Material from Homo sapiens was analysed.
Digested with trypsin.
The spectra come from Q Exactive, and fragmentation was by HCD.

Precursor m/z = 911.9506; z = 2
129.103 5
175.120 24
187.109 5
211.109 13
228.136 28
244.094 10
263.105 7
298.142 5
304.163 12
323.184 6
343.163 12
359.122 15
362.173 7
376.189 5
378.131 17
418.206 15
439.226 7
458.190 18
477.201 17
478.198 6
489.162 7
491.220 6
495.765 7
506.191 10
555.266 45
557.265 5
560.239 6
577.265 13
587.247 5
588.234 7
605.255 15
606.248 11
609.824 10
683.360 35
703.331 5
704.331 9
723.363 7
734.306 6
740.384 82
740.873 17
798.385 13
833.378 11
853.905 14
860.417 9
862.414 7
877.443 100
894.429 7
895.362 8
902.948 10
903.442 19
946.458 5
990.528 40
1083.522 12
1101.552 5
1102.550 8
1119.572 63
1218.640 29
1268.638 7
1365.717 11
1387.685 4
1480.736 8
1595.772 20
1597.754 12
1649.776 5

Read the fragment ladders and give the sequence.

In neutral form, the 2+ precursor at m/z 911.9506 has a mass of 1821.887 Da.

Starting from water plus a proton (19.018), the y series reads from the C-terminus:
y1 175.120: +156.102 = R
y2 304.163: +129.043 = E
y3 418.206: +114.043 = N
y4 555.266: +137.060 = H
y5 683.360: +128.094 = K
y6 740.384: +57.024 = G
y7 877.443: +137.059 = H
y8 990.528: +113.085 = L/I
y9 1119.572: +129.044 = E
y10 1218.640: +99.068 = V
y11 1365.717: +147.077 = F
y12 1480.736: +115.019 = D
y13 1595.772: +115.036 = D
Remaining mass between the last y ion and MH+: 227.12 = perhaps A + R, or L/I + N, or Q + V (order unknown)

The b ladder begins at 1.007 (a proton) and is read from the N-terminus:
b2 228.136: +227.129 = perhaps A + R, or L/I + N, or Q + V (order unknown)
b3 343.163: +115.027 = D
b4 458.190: +115.027 = D
b5 605.255: +147.065 = F
b6 704.331: +99.076 = V
b7 833.378: +129.047 = E
b8 946.458: +113.080 = L/I
b9 1083.522: +137.064 = H
b11 1268.638: +185.116 = perhaps G + K (order unknown)

What the steps support is {227.129}DDFVELHGKHNER; they leave the rest open. Mass does not tell L from I, so L stands for either.

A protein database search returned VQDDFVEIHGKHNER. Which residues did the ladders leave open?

VQ accounts for the 227.129 gap (calc. 227.127).
The whole peptide comes to 1821.876 Da, against 1821.887 measured.

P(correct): 0.99
Peak annotations: 175.120 is y1 +R; 304.163 is y2 +E; 418.206 is y3 +N; 555.266 is y4 +H; 683.360 is y5 +K; 740.384 is y6 +G; 877.443 is y7 +H; 439.226 is y7^2+; 990.528 is y8 +I; 495.765 is y8^2+; 1119.572 is y9 +E; 1218.640 is y10 +V; 609.824 is y10^2+; 1365.717 is y11 +F; 1480.736 is y12 +D; 740.873 is y12^2+; 1595.772 is y13 +D; 798.385 is y13^2+; 862.414 is y14^2+ +Q; 228.136 is b2 +VQ; 343.163 is b3 +D; 458.190 is b4 +D; 605.255 is b5 +F; 704.331 is b6 +V; 833.378 is b7 +E; 946.458 is b8 +I; 1083.522 is b9 +H; 1268.638 is b11 +GK; 723.363 is y6-NH3; 860.417 is y7-NH3; 1101.552 is y9-H2O; 1102.550 is y9-NH3; 853.905 is y14-NH3^2+; 211.109 is b2-NH3; 587.247 is b5-H2O; 588.234 is b5-NH3; 1387.685 is b12-H2O; 577.265 is a5; 902.948 is p-H2O^2+; 903.442 is p-NH3^2+; 244.094 is int(QD); 263.105 is int(DF); 323.184 is int(HGK); 359.122 is int(QDD); 362.173 is int(DFV); 376.189 is int(FVE); 378.131 is int(DDF); 477.201 is int(DDFV); 491.220 is int(DFVE); 506.191 is int(QDDF)